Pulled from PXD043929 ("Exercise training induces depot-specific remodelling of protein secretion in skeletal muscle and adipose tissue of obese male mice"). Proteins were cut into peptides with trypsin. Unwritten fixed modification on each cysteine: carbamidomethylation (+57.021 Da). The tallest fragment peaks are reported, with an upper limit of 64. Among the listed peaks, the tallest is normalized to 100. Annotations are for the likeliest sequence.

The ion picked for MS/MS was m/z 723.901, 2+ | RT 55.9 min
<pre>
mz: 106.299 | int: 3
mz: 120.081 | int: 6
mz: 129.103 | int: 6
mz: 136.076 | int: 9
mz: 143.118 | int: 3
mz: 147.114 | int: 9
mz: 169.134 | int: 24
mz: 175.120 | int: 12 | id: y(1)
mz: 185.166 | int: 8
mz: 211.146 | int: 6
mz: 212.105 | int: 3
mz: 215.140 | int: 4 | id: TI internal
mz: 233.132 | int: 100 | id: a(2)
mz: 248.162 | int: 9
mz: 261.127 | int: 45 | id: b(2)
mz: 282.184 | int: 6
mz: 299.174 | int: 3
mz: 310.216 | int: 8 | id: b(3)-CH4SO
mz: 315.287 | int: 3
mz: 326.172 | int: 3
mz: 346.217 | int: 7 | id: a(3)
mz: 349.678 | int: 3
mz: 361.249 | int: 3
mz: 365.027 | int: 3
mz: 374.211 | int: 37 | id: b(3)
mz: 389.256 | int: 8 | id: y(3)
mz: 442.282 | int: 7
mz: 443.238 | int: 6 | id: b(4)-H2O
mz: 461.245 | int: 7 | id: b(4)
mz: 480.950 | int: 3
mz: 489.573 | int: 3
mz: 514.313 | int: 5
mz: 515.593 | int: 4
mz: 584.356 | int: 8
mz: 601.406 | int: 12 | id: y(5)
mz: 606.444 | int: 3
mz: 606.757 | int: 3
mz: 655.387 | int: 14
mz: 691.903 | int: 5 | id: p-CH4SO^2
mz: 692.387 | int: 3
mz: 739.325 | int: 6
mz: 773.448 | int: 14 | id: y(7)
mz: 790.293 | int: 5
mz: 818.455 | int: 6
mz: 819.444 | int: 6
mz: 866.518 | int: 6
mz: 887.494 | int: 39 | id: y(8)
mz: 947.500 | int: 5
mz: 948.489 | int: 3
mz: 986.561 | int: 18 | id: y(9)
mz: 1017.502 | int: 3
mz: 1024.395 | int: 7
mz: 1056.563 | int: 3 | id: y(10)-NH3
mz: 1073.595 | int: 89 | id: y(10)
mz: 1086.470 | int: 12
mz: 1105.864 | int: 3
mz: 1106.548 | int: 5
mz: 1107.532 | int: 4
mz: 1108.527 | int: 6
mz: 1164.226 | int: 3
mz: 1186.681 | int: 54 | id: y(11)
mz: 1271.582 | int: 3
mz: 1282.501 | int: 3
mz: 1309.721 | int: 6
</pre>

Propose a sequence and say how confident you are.
M(ox)IISVNGDLVTIR
Conf.: 99%
Next best: n/a

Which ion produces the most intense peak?
The peak at m/z 233.132 belongs to a(2), i.e. the first 2 residues (MI), charge 1+, minus CO.

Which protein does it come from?
Fatty acid-binding protein, adipocyte (Fabp4, P04117), residues 41 to 53.